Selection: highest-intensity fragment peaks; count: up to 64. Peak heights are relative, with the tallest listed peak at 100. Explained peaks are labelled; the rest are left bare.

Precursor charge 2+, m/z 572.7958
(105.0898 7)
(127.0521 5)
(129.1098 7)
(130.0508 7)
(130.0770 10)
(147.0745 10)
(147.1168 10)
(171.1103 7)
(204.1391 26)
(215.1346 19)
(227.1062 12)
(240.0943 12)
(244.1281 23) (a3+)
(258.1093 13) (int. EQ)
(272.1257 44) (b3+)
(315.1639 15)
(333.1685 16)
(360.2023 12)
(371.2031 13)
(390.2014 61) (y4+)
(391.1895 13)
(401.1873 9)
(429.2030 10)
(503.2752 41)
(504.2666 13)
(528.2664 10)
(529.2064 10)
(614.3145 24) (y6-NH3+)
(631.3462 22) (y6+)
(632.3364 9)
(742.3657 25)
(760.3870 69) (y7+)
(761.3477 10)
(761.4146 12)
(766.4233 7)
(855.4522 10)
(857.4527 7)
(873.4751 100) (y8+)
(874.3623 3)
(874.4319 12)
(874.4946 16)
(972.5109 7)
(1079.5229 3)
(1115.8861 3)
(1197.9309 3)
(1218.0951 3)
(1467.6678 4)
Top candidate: DGVLEQIGEGK (0.99)
Molecular formula: C48H81N13O19
Calculated mass: 1143.5772 Da
Mass error: -0.1 ppm
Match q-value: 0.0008
Order not fixed by the main ion series: D1-V3, Q6-I7, G8-K11

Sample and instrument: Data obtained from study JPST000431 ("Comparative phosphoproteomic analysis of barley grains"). The study asks how abscisic acid signalling through protein phosphorylation changes during after-ripening, when barley seed dormancy is lost. Phosphoproteomes of embryos from barley grains were compared. Experimental condition: organism: Hordeum vulgare; material: seed embryo; extract: phosphopeptide enrichment (HAMMOC). Cleaved with trypsin. The spectra were recorded on TripleTOF 5600.